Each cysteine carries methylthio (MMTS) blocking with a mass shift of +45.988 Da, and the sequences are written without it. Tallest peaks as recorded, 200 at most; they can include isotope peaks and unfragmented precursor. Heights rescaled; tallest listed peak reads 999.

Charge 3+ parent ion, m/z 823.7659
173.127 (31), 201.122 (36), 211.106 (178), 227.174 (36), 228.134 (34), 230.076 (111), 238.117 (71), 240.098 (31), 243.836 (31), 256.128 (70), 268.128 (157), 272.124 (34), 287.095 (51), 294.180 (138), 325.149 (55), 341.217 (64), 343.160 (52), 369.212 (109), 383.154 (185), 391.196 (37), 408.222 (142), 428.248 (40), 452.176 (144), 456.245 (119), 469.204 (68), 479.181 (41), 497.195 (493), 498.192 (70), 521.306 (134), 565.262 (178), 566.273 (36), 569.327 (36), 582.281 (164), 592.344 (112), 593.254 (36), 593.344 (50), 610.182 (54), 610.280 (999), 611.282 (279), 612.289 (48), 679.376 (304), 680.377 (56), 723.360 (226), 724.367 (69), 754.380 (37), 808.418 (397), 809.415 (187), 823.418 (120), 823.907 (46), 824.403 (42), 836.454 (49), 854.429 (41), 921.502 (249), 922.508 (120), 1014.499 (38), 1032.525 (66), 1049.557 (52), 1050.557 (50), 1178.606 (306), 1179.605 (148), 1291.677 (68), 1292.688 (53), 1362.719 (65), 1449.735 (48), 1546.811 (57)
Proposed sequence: IN[-17.0265]GDNILLSPSAIEQLESALNFK (70%)
Measured neutral mass: 2468.276 Da
Peak identities:
173.127 → internal LS-CO
201.122 → internal LS
211.106 → b2
227.174 → internal IL
228.134 → internal NI
230.076 → internal DN
238.117 → internal PSA-H2O
256.128 → internal PSA
268.128 → b3
272.124 → internal SPS
287.095 → internal GDN
294.180 → y2
341.217 → internal NIL
343.160 → internal DNI
369.212 → internal PSAI
383.154 → b4
391.196 → y3-NH3
408.222 → y3
456.245 → internal DNIL
469.204 → a5
479.181 → b5-H2O
497.195 → b5
521.306 → y4
582.281 → a6
592.344 → y5
593.254 → b6-NH3
593.344 → y5 iso1
610.280 → b6
611.282 → b6 iso1
612.289 → b6 iso2
679.376 → y6
680.377 → y6 iso1
723.360 → b7
724.367 → b7 iso1
808.418 → y7
809.415 → y7 iso1
836.454 → b8
921.502 → y8
922.508 → y8 iso1
1032.525 → y9-NH3
1049.557 → y9
1050.557 → y9 iso1
1178.606 → b12
1179.605 → b12 iso1
1291.677 → b13
1292.688 → b13 iso1
1362.719 → y12
1449.735 → y13
1546.811 → y14

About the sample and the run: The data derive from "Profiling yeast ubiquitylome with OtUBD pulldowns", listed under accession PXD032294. Sample from Saccharomyces cerevisiae. Conditions of this sample: material: whole cell lysate, affinity pulldown eluate; medium: YPD; time: mid-exponential phase. Enzymatic digestion was performed using trypsin. The instrument was Q Exactive.